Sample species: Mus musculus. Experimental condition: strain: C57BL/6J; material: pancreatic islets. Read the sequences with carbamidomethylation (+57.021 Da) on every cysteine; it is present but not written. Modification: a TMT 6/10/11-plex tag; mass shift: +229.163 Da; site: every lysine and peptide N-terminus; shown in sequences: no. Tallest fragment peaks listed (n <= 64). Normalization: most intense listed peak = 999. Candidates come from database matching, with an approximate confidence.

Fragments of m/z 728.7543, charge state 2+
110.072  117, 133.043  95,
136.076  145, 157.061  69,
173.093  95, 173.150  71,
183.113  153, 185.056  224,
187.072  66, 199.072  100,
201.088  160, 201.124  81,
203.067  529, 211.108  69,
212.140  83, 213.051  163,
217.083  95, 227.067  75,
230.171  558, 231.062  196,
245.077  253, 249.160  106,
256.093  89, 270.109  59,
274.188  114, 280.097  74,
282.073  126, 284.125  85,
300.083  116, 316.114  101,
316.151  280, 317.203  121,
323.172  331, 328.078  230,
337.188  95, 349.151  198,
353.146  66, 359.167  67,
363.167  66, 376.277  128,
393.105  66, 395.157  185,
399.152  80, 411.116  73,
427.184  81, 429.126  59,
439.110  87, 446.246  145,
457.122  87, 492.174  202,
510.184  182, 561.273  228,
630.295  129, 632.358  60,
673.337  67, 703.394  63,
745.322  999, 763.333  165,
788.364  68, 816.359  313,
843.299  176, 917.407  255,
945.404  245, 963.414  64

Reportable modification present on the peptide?
Yes, phosphorylation on S4 and phosphorylation on S9.

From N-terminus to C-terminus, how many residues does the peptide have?
Residue count: 10.

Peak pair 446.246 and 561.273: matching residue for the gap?
The distance between the peaks is 115.027, which fits the residue mass of aspartate (D), 115.027.

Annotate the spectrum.
ion	m/z
y2-H3PO4+	203.067
whole tag	230.171
internal-DAE	316.114
y3-H3PO4+	316.151
b1+	317.203
b2+	446.246
b3+	561.273
b4-H3PO4+	630.295
b5-H3PO4+	745.322
b6-H3PO4+	816.359
b5+	843.299
b7-H3PO4+	945.404

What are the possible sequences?
SEDS[+79.9663]DAELS[+79.9663]D (prob. 0.99)

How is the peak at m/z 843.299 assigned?
Identity of m/z 843.299: b5+ - the first 5 residues (SEDSD), charge 1+.

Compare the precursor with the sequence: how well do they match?
The error is +3.2 ppm, given a calculated m/z of 728.7520.